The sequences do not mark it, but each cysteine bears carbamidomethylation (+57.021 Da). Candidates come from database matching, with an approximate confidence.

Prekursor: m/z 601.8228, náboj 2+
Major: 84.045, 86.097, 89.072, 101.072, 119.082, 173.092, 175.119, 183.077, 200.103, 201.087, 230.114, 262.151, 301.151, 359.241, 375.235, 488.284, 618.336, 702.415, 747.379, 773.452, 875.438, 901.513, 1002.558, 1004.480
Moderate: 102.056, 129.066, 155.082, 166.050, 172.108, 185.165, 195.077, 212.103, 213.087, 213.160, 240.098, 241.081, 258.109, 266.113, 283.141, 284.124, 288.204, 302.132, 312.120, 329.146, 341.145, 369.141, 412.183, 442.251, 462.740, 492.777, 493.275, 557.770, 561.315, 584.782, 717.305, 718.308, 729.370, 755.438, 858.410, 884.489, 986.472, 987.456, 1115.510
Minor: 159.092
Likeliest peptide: AETQATIEAIR (0.99)
Elemental formula: C50H87N15O19
Matched intensity: 58%
Bond coverage: 8 of 10
Protein: Peptide chain release factor 2 (prfB, A1B318)
Position in protein: 30-40
Organism: Paracoccus denitrificans
Observed mass: 1201.631 Da
Fragment annotation: {"773.452": "y7", "200.103": "int QA", "201.087": "b2", "702.415": "y6", "183.077": "b2-H2O", "173.092": "a2", "230.114": "int TQ", "175.119": "y1", "488.284": "y4", "1002.558": "y9", "901.513": "y8", "101.072": "immonium Q", "301.151": "int TQA", "84.045": "immonium E-H2O", "359.241": "y3", "86.097": "immonium L/I", "102.056": "immonium E", "284.124": "b3-H2O", "212.103": "int TQ-H2O", "442.251": "y8-H2O²⁺", "884.489": "y8-NH3", "302.132": "b3", "172.108": "int QA-CO", "412.183": "b4-H2O", "755.438": "y7-H2O", "493.275": "y9-NH3²⁺", "288.204": "y2", "283.141": "int TQA-H2O", "492.777": "y9-H2O²⁺"}

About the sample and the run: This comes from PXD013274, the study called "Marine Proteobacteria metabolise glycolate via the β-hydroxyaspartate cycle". The origin of the sample is Paracoccus denitrificans PD1222. Experimental condition: strain: PD1222; material: cells; time: mid-exponential phase; extract: SDS lysate, tryptic peptides (SP3). Protein digestion was performed with trypsin. Run on Q Exactive.